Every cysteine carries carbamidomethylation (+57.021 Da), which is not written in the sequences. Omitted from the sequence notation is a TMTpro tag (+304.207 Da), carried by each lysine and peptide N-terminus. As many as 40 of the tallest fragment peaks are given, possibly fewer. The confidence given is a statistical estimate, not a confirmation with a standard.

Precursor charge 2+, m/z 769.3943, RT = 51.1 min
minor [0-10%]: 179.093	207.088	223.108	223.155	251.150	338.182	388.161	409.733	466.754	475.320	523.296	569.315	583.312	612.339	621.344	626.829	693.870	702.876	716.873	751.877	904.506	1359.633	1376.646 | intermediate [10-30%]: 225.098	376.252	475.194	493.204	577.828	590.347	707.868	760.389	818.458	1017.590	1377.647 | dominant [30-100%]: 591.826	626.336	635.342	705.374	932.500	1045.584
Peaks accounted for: 493.20 y4 | 376.25 b1 +A | 475.32 b2 +V | 590.35 b3 +D | 705.37 b4 +D | 818.46 b5 +L | 932.50 b6 +N | 1045.58 b7 +L | 591.83 b8²⁺ +H | 635.34 b9²⁺ +S | 716.87 b10²⁺ +Y | 475.19 y4-H2O | 583.31 b8-NH3²⁺ | 626.34 b9-H2O²⁺ | 626.83 b9-NH3²⁺ | 707.87 b10-H2O²⁺ | 904.51 a6 | 1017.59 a7 | 760.39 precursor-H2O²⁺ | 207.09 internal HS-H2O | 223.16 internal LH-CO | 225.10 internal HS | 251.15 internal LH | 338.18 internal LHS | 388.16 internal HSY
Best hit: AVDDLNLHSYS
Estimated probability: 0.99
Monoisotopic mass: 1536.7745 Da | Precursor error: -0.3 ppm | Share of listed intensity explained: 86% | Bonds covered: 10 of 10 | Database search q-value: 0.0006 | Taxon: Mus musculus | Precursor neutral mass: 1536.774 Da | Specificity: one end was not made by the enzyme | Order not shown by the fragments: none

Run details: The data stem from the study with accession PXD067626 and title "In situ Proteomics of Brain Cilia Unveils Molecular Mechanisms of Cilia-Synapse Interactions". The biological material was derived from Mus musculus. Conditions of this sample: extract: streptavidin-enriched biotinylated proteins; fraction: fraction 3. The proteins were cleaved with trypsin. Fragmentation: HCD.